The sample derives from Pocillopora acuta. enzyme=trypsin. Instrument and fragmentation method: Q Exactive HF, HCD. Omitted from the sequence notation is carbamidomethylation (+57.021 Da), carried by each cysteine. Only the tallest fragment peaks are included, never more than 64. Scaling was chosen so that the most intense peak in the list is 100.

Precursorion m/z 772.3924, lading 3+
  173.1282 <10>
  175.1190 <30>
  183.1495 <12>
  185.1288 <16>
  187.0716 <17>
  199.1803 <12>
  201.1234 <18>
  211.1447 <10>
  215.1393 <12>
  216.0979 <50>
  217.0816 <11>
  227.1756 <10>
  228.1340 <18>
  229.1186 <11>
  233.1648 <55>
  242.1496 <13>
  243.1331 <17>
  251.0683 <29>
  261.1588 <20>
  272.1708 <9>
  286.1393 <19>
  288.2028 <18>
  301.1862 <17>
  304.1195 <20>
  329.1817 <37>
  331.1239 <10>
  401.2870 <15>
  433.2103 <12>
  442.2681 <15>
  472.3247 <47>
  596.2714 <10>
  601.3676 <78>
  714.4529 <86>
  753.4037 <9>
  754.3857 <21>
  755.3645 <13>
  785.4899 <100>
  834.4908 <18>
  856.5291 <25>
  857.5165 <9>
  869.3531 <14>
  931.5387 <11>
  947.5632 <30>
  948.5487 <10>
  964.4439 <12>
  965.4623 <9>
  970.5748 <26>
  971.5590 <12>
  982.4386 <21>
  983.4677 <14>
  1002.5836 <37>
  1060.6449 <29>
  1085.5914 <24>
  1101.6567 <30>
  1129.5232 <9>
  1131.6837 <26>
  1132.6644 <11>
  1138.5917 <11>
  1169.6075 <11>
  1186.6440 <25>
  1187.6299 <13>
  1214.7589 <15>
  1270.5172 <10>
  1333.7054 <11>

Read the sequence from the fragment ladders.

The 3+ precursor at m/z 772.3924 corresponds to a neutral mass of 2314.155 Da.

y ions read from the C-terminal end; the starting point is water plus a proton (19.018):
y1 175.1190: +156.1012 = R
y2 288.2028: +113.0838 = L/I
y3 401.2870: +113.0842 = L/I
y4 472.3247: +71.0377 = A
y5 601.3676: +129.0429 = E
y6 714.4529: +113.0853 = L/I
y7 785.4899: +71.0370 = A
y8 856.5291: +71.0392 = A
y9 970.5748: +114.0457 = N
y10 1085.5914: +115.0166 = D
y11 1186.6440: +101.0526 = T
y12 1333.7054: +147.0614 = F
From: last y ion; to: whole peptide (MH+); difference: 981.46 = an unresolved gap

b ions in order from the N-terminus, measured from a proton (1.007):
b2 261.1588: +260.1515 = a mass that would fit F + L/I
b4 433.2103: +172.0515 = a mass that would fit D + G
b5 596.2714: +163.0611 = Y
b? 982.4386: +386.1672 = an unresolved gap
b? 1129.5232: +147.0846 = F

Reading, N- to C-terminus: {260.1515}{172.0515}Y{386.1672}FTDNAALEALLR (unresolved stretches are given as masses). L = Leu or Ile.

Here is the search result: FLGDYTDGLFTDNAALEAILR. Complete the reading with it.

260.1515: FL, 260.152 by calculation
172.0515: GD, 172.048 by calculation
386.1672: TDGL, 386.180 by calculation
Total: 2314.148 Da calculated, 2314.155 Da from the precursor.

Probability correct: 0.99
Assignments: 175.12 y1 +R, 288.20 y2 +L, 401.29 y3 +I, 472.32 y4 +A, 601.37 y5 +E, 301.19 y5^2, 714.45 y6 +L, 785.49 y7 +A, 856.53 y8 +A, 970.57 y9 +N, 1085.59 y10 +D, 1186.64 y11 +T, 1333.71 y12 +F, 261.16 b2 +FL, 433.21 b4 +GD, 596.27 b5 +Y, 982.44 b9, 1129.52 b10 +F, 1169.61 y11-NH3, 964.44 b9-H2O, 233.16 a2, 185.13 int. AL, 199.18 int. IL-CO, 215.14 int. LE-CO, 217.08 int. TD, 227.18 int. IL, 243.13 int. LE, 286.14 int. LGD, 331.12 int. TDN
Likely co-fragmented peptide: SQLLVATLQELLSK, 2+, precursor 771.96. Ions: 216.10 b2, 329.18 b3, 442.27 b4, 1002.58 y9, 1101.66 y10